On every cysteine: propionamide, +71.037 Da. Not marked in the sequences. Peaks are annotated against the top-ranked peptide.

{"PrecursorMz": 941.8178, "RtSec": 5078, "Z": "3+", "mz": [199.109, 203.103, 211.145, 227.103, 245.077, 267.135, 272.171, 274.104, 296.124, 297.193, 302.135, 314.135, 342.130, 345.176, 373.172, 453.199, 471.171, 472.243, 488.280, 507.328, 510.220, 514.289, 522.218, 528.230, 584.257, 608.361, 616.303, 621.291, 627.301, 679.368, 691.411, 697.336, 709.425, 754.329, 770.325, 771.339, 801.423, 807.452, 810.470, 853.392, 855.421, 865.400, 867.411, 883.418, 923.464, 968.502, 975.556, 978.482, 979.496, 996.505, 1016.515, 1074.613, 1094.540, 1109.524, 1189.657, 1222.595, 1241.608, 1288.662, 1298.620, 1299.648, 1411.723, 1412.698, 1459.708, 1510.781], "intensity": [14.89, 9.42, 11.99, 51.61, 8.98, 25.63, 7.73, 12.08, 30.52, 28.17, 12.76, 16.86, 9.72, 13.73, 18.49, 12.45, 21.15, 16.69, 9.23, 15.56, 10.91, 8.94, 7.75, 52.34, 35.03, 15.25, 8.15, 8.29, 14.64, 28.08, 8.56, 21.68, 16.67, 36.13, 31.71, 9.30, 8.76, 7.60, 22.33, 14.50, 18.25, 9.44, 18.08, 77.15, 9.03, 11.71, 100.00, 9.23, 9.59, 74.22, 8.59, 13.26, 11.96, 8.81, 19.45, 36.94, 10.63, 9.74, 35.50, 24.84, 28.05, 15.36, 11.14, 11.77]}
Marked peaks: 199.109: internal PE-CO, 203.103: internal TT, 211.145: b2, 227.103: internal PE, 245.077: internal ED, 267.135: y2, 296.124: internal PES-H2O, 297.193: internal PAK, 302.135: internal SVD, 314.135: internal PES, 342.130: internal PED, 453.199: internal PEPE, 471.171: internal PEDE, 488.280: y9^2, 507.328: internal PAKPI, 514.289: internal PITTT, 528.230: internal PESVD, 584.257: b5, 627.301: internal PESVDV, 679.368: y6, 697.336: b6, 801.423: y15^2, 807.452: y7, 855.421: a7, 865.400: b7-H2O, 883.418: b7, 975.556: y9, 978.482: b8-H2O, 996.505: b8, 1074.613: y10, 1189.657: y11, 1222.595: b10, 1298.620: y23-NH3^2
Call: IPEDEIWLPEPESVDVPAKPITTTF
Certainty: very high
PTMs: none
Chemical formula: C131H199N27O42
Precursor mass error: +1.8 ppm
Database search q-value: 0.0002
From protein: Amine oxidase [flavin-containing] B (MAOB, P56560)
Position in protein: 457-481
Observed mass: 2822.432 Da
Order not fixed by the main ion series: I1-P2, E3-E5, P9-E10, P11-V14, P17-A18, P20-T23, T24-F25

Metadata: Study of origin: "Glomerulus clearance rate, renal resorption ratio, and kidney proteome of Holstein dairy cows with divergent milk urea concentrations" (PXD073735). Source organism: Bos taurus. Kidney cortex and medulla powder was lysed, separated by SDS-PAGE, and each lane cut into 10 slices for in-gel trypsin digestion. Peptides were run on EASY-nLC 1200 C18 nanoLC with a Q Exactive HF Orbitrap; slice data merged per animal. Conditions of this sample: strain: German Holstein; material: kidney cortex and medulla; medium: total mixed ration, 15% crude protein. Proteolysis was carried out with trypsin. Run on Q Exactive HF.